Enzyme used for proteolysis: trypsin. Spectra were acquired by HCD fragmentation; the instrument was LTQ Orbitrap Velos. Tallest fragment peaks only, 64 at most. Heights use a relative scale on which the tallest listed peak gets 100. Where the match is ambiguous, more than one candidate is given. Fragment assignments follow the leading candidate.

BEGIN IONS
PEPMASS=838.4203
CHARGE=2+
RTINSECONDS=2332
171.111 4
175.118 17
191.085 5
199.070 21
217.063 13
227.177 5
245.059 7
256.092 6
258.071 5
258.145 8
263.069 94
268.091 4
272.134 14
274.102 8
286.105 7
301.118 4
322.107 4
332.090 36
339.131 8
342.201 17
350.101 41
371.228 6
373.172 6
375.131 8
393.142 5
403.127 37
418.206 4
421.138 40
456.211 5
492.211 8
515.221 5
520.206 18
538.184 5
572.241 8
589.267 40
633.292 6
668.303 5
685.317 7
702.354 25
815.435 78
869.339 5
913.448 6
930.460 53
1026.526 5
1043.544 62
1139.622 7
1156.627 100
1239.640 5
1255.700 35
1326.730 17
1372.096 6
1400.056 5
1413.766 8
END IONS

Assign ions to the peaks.
175.12  y1+
418.21  y3+
589.27  y5+
702.35  y6+
815.44  y7+
930.46  y8+
1043.54  y9+
1156.63  y10+
1255.70  y11+
1326.73  y12+
1413.77  y13+
263.07  b2+
350.10  b3+
421.14  b4+
520.21  b5+
633.29  b6+
272.13  y2-NH3+
515.22  y4-NH3+
572.24  y5-NH3+
1026.53  y9-NH3+
199.07  b2-CH4SO+
245.06  b2-H2O+
286.11  b3-CH4SO+
332.09  b3-H2O+
403.13  b4-H2O+
322.11  a3+
393.14  a4+
492.21  a5+
171.11  int(AV)
227.18  int(LL)
256.09  int(DSA-H2O)
258.15  int(SAV)
274.10  int(DSA)
342.20  int(LLD)
371.23  int(SAVL)
373.17  int(DSAV)

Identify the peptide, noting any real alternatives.
M(+15.99)DSAVLLDLLGNENR (99%)

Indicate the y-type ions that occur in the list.
y1, y3, y5, y6, y7, y8, y9, y10, y11, y12 and y13.